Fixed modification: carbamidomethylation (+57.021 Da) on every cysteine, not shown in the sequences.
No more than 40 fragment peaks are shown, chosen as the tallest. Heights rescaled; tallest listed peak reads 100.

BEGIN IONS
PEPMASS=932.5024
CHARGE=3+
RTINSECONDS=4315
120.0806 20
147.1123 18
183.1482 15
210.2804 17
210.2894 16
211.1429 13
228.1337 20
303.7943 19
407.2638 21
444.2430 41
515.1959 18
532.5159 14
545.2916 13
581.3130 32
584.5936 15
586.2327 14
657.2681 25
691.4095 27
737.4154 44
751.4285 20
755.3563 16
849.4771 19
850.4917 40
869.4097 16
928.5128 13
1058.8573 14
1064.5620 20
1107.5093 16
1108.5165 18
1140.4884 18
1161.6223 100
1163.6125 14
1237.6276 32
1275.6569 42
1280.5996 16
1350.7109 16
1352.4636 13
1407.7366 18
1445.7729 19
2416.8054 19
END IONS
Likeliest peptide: VPPATSAIITNDGIGINPSQSAGNIFLK
Posterior probability: 0.90
Formula: C124H203N33O40 | Theoretical neutral mass: 2794.4865 Da | Precursor error: -0.4 ppm | Bond coverage: 12 of 27 | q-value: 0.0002 | Precursor neutral mass: 2794.485 Da | Residues whose order the peaks leave open: V1-I8, T10-G13, S19-Q20, S21-A22, G23-I25, F26-L27
Marked peaks:
147.1123 y(1)+
407.2638 y(3)+
691.4095 y(6)+
849.4771 y(8)+
1064.5620 y(10)+
1161.6223 y(11)+
581.3130 y(11)++
1275.6569 y(12)+
1445.7729 y(14)+
737.4154 b(8)+
850.4917 b(9)+
1237.6276 b(13)+
1350.7109 b(14)+
1407.7366 b(15)+
228.1337 internal-IN
120.0806 imm F

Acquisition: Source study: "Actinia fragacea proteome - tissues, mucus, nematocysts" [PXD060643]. Sample origin: Actinia fragacea. Conditions of this sample: extract: SDT buffer protein extract, trypsin digest. Cleaved with trypsin. MS used: Q Exactive HF.